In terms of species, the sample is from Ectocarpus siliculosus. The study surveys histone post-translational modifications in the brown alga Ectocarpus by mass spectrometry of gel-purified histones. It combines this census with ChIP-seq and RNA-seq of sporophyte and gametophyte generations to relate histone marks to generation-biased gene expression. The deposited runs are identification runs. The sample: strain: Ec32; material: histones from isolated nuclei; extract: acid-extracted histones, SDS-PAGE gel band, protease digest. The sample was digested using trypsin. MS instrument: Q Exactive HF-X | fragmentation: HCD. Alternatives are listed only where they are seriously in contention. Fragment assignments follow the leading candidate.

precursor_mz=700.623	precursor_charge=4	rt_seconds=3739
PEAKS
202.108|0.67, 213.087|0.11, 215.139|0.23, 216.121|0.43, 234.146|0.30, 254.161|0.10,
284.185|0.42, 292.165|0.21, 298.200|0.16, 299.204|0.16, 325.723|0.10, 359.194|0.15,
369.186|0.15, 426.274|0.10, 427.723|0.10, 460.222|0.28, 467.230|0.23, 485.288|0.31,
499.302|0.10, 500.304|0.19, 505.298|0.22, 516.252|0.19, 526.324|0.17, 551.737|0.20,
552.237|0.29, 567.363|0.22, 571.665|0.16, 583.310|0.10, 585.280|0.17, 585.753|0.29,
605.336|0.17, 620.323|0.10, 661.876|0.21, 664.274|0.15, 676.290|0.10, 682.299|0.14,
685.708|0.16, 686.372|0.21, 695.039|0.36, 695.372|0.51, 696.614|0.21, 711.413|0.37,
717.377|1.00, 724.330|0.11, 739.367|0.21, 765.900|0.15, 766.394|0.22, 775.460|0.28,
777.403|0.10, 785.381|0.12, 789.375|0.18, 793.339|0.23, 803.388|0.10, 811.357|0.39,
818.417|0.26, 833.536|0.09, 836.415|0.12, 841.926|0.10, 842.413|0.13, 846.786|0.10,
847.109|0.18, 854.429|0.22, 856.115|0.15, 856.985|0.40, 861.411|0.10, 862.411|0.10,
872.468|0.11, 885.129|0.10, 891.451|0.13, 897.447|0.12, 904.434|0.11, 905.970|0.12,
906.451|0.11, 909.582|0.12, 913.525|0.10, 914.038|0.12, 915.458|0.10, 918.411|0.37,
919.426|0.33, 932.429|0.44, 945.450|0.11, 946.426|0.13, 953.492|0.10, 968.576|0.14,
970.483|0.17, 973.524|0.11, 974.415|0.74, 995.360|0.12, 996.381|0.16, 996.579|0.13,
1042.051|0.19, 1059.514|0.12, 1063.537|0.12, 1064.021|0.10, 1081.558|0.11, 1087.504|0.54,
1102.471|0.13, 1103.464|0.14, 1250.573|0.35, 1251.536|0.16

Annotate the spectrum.
- 234.15: y(2) +SK
- 505.30: y(5) +TGI
- 620.32: y(6) +D
- 717.38: y(7) +P
- 359.19: y(7)(2+)
- 854.43: y(8) +H
- 427.72: y(8)(2+)
- 953.49: y(9) +V
- 1081.56: y(10) +Q
- 605.34: y(11)(2+) +K
- 661.88: y(12)(2+) +L
- 711.41: y(13)(2+) +V
- 775.46: y(14)(2+) +K
- 856.99: y(15)(2+) +Y
- 571.67: y(15)(3+)
- 913.53: y(16)(2+) +I
- 724.33: b(6)
- 811.36: b(7) +S
- 974.42: b(8) +Y
- 1087.50: b(9) +I
- 1250.57: b(10) +Y
- 460.22: b(11)(3+) +K
- 739.37: b(12)(2+) +V
- 973.52: b(16)(2+)
- 1042.05: b(17)(2+) +H
- 695.04: b(17)(3+)
- 818.42: b(21)(3+)
- 856.12: b(22)(3+) +I
- 885.13: b(23)(3+) +S
- 836.42: y(8)-H2O
- 1063.54: y(10)-H2O
- 369.19: b(3)-H2O
- 793.34: b(7)-H2O
- 915.46: b(15)-NH3(2+)
- 946.43: a(8)
- 1059.51: a(9)
- 213.09: internal PD
- 292.17: internal YK
- 695.37: b(17)(3+) isotope

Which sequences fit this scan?
  RTESYSSYIYKVLKQVHPDTGISK (prob. 0.99)